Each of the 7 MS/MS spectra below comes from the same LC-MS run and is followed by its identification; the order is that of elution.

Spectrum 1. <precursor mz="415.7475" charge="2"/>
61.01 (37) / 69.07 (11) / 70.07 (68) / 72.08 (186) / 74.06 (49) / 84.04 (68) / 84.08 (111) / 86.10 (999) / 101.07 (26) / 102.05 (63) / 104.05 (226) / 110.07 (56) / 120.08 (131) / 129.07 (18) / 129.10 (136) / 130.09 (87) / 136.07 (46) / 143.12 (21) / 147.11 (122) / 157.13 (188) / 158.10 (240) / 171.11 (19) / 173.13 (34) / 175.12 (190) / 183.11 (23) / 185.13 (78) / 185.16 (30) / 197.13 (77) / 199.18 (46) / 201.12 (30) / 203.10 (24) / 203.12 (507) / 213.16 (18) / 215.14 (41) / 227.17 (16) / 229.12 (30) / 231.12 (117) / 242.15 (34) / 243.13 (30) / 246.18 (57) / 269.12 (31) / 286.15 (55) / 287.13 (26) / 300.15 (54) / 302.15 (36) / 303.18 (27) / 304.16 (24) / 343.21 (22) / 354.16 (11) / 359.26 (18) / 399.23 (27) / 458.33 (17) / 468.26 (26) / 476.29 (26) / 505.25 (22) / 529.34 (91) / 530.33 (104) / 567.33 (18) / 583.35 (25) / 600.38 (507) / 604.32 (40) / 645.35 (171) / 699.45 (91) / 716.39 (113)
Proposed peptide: MVALLQR 0.98
Modified residues: none
Bond coverage: 5 of 6
Species: Mytilus edulis
Measured neutral mass: 829.480 Da
Peak assignments: 175.12: y1, 303.18: y2, 529.34: y4, 600.38: y5, 699.45: y6, 231.12: b2, 302.15: b3, 286.15: y2-NH3, 399.23: y3-NH3, 583.35: y5-NH3, 203.12: a2, 143.12: int VA-CO, 157.13: int AL-CO, 171.11: int VA, 185.13: int AL, 199.18: int LL-CO, 227.17: int LL, 242.15: int LQ, 72.08: imm. V, 84.04: imm. Q-NH3, 86.10: imm. L/I, 101.07: imm. Q, 104.05: imm. M

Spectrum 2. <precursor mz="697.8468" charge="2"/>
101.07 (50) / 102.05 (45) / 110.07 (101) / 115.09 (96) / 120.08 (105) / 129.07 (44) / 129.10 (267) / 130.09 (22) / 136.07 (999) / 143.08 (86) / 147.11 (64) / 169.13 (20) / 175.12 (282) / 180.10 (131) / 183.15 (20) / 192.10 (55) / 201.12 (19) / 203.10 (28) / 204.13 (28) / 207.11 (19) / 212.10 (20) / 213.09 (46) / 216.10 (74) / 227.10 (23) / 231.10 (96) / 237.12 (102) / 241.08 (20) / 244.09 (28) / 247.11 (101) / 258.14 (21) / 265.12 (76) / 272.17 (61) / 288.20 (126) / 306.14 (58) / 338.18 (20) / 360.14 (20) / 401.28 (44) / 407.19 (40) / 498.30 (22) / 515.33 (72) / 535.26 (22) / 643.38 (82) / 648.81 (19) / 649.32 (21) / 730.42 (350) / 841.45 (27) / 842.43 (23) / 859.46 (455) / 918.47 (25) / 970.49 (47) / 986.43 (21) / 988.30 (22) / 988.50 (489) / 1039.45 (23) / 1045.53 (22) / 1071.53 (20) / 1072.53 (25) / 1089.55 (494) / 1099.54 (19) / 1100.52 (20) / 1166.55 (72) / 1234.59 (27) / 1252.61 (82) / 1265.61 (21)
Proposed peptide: AAYTEESQNLIR 0.99
Modified residues: none
Bond coverage: 10 of 11
Species: Mytilus edulis
Measured neutral mass: 1393.679 Da
Peak assignments: 175.12: y1, 288.20: y2, 401.28: y3, 515.33: y4, 643.38: y5, 730.42: y6, 859.46: y7, 988.50: y8, 1089.55: y9, 1252.61: y10, 143.08: b2, 306.14: b3, 407.19: b4, 498.30: y4-NH3, 841.45: y7-H2O, 842.43: y7-NH3, 970.49: y8-H2O, 1071.53: y9-H2O, 1072.53: y9-NH3, 1234.59: y10-H2O, 115.09: a2, 203.10: int TE-CO, 213.09: int TE-H2O, 216.10: int SQ, 231.10: int TE, 237.12: int YT-CO, 247.11: int YT-H2O, 265.12: int YT, 360.14: int TEE, 101.07: imm. Q, 102.05: imm. E, 136.07: imm. Y

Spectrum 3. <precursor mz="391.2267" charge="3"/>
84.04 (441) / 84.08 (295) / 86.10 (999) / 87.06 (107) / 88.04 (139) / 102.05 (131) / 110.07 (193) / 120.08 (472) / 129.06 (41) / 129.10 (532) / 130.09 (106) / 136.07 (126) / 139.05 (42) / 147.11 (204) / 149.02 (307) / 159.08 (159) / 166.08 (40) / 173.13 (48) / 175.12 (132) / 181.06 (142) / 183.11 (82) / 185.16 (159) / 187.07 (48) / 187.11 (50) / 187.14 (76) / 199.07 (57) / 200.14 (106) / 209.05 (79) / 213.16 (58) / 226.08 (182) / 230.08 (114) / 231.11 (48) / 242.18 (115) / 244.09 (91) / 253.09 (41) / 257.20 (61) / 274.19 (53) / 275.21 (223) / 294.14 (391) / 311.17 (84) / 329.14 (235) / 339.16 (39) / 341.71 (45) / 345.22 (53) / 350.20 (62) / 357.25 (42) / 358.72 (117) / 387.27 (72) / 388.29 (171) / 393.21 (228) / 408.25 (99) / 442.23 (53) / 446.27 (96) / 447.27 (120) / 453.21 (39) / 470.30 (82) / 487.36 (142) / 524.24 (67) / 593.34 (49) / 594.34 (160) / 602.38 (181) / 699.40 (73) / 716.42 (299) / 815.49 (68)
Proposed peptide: ENIVNDVIKK 0.99
Modified residues: none
Bond coverage: 8 of 9
Species: Mytilus edulis
Measured neutral mass: 1170.658 Da
Peak assignments: 147.11: y1, 275.21: y2, 388.29: y3, 487.36: y4, 602.38: y5, 716.42: y6, 358.72: y6 2+, 815.49: y7, 408.25: y7 2+, 244.09: b2, 129.10: y1-H2O, 130.09: y1-NH3, 257.20: y2-H2O, 699.40: y6-NH3, 350.20: y6-NH3 2+, 226.08: b2-H2O, 339.16: b3-H2O, 102.05: a1, 329.14: int VND, 442.23: int IVND, 84.04: imm. E-H2O, 84.08: imm. K-NH3, 86.10: imm. L/I, 87.06: imm. N, 88.04: imm. D

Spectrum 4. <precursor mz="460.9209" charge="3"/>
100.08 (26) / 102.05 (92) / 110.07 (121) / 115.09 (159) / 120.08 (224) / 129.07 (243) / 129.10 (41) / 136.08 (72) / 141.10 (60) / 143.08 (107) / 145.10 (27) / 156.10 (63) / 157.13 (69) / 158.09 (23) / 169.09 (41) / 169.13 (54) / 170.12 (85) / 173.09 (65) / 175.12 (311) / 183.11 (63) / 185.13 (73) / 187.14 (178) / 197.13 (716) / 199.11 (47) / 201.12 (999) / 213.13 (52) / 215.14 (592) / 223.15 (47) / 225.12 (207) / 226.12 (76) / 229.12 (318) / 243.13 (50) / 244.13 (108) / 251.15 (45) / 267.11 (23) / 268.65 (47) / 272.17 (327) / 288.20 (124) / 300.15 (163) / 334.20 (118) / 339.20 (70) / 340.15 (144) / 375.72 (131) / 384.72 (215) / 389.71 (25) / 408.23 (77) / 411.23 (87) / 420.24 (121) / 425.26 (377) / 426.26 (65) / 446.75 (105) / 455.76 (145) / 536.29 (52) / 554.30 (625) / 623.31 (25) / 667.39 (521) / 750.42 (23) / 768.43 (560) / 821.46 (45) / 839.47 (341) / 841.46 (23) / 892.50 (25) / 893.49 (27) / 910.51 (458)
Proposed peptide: EIDIAATLEHIR 0.99
Modified residues: none
Bond coverage: 9 of 11
Species: Mytilus edulis
Measured neutral mass: 1379.741 Da
Peak assignments: 175.12: y1, 288.20: y2, 425.26: y3, 213.13: y3 2+, 554.30: y4, 667.39: y5, 334.20: y5 2+, 768.43: y6, 384.72: y6 2+, 839.47: y7, 420.24: y7 2+, 910.51: y8, 455.76: y8 2+, 243.13: b2, 158.09: y1-NH3, 408.23: y3-NH3, 536.29: y4-H2O, 268.65: y4-H2O 2+, 750.42: y6-H2O, 375.72: y6-H2O 2+, 821.46: y7-H2O, 411.23: y7-H2O 2+, 892.50: y8-H2O, 893.49: y8-NH3, 446.75: y8-H2O 2+, 225.12: b2-H2O, 340.15: b3-H2O, 102.05: a1, 215.14: a2, 115.09: int AA-CO, 143.08: int AA, 145.10: int AT-CO, 157.13: int IA-CO, 173.09: int AT, 185.13: int IA, 201.12: int ID-CO, 223.15: int HI-CO, 226.12: int AAT-H2O, 229.12: int ID, 244.13: int AAT, 251.15: int HI, 267.11: int EH, 300.15: int DIA, 110.07: imm. H

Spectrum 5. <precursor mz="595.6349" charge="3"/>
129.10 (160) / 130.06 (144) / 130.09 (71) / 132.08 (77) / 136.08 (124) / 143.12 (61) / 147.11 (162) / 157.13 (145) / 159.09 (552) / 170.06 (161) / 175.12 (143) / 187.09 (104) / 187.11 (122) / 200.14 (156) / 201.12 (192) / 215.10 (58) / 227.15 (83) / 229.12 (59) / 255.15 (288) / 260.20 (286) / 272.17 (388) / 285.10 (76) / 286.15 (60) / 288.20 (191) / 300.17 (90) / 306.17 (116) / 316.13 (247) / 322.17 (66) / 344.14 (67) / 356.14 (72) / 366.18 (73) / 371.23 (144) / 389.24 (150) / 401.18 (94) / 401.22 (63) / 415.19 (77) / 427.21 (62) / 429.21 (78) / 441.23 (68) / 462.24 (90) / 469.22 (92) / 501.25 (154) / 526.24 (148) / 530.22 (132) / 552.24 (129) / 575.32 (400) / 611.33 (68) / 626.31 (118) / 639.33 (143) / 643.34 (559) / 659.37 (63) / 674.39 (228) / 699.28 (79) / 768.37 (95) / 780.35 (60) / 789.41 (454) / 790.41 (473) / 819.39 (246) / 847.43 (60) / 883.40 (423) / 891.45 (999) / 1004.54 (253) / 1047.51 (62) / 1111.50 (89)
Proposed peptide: ALM(+15.99)HGIEDIDVWELK 0.99
Modified residues: oxidation on M3
Bond coverage: 11 of 14
Species: Mytilus edulis
Measured neutral mass: 1783.883 Da
Peak assignments: 147.11: y1, 260.20: y2, 389.24: y3, 575.32: y4, 674.39: y5, 789.41: y6, 469.22: b4, 526.24: b5, 639.33: b6, 768.37: b7, 883.40: b8, 1111.50: b10, 129.10: y1-H2O, 130.09: y1-NH3, 371.23: y3-H2O, 462.24: b5-CH4SO, 819.39: b8-CH4SO, 1047.51: b10-CH4SO, 157.13: a2, 441.23: a4, 611.33: a6, 344.14: int DID, 401.18: int DVW, 415.19: int VWE, 429.21: int WEL, 530.22: int DVWE, 159.09: imm. W

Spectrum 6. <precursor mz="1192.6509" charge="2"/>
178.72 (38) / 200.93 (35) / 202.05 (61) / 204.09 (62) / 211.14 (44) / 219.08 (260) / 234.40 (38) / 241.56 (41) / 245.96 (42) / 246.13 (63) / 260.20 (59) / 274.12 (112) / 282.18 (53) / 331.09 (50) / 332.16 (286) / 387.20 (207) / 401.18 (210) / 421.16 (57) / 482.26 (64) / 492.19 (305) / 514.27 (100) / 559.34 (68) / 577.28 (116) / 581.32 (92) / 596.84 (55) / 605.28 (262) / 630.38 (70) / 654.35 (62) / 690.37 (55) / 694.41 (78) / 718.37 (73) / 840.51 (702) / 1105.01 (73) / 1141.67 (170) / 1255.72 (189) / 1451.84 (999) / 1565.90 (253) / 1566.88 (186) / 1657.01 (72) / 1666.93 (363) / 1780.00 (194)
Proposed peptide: AM(+15.99)IC(+57.02)IITNPVNSTLPLAAEVLK 0.99
Modified residues: oxidation on M2 and carbamidomethylation on C4
Bond coverage: 13 of 21
Species: Mytilus edulis
Measured neutral mass: 2383.287 Da
Peak assignments: 260.20: y2, 559.34: y5, 630.38: y6, 840.51: y8, 1141.67: y11, 1255.72: y12, 1451.84: y14, 1565.90: y15, 1666.93: y16, 1780.00: y17, 219.08: b2, 332.16: b3, 492.19: b4, 605.28: b5, 718.37: b6, 577.28: a5, 211.14: int LP, 246.13: int IC(+57.02)-CO, 274.12: int IC(+57.02), 282.18: int PLA, 387.20: int IC(+57.02)I, 421.16: int M(+15.99)IC(+57.02)

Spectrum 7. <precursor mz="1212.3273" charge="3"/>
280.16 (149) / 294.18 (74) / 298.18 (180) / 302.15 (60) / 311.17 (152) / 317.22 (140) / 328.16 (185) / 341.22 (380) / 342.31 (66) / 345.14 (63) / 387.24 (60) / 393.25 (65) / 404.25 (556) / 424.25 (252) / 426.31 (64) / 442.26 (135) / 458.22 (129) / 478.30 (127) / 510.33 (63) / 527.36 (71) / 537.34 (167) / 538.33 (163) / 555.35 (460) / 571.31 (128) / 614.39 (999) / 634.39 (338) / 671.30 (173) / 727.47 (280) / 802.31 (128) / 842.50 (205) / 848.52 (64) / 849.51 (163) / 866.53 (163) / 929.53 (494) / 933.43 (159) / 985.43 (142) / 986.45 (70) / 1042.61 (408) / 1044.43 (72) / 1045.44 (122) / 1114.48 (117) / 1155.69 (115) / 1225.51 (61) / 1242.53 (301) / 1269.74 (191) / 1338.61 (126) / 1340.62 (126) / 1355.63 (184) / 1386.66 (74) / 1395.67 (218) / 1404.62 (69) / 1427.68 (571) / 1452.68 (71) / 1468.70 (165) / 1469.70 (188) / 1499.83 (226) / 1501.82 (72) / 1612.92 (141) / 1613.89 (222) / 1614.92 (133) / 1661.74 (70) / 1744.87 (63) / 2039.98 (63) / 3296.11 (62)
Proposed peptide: LLNLTPTIGNC(+57.02)DNLQELIITENLLSDLPISIGK 0.90
Modified residues: carbamidomethylation on C11
Bond coverage: 14 of 32
Species: Mytilus edulis
Measured neutral mass: 3633.960 Da
Peak assignments: 317.22: y3, 404.25: y4, 614.39: y6, 727.47: y7, 842.50: y8, 929.53: y9, 1042.61: y10, 1155.69: y11, 1269.74: y12, 1499.83: y14, 1612.92: y15, 341.22: b3, 555.35: b5, 866.53: b8, 537.34: b5-H2O, 634.39: b6-H2O, 848.52: b8-H2O, 849.51: b8-NH3, 527.36: a5, 280.16: int PIS-H2O, 298.18: int PIS, 345.14: int TEN, 442.26: int LNLT, 458.22: int ITEN

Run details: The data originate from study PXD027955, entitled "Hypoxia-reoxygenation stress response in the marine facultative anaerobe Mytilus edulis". Biological source: Mytilus edulis. Sample details: material: digestive gland mitochondria; extract: phosphoprotein enrichment; treatment: normoxic control. Proteolytic enzyme: trypsin. Acquisition instrument: Q Exactive.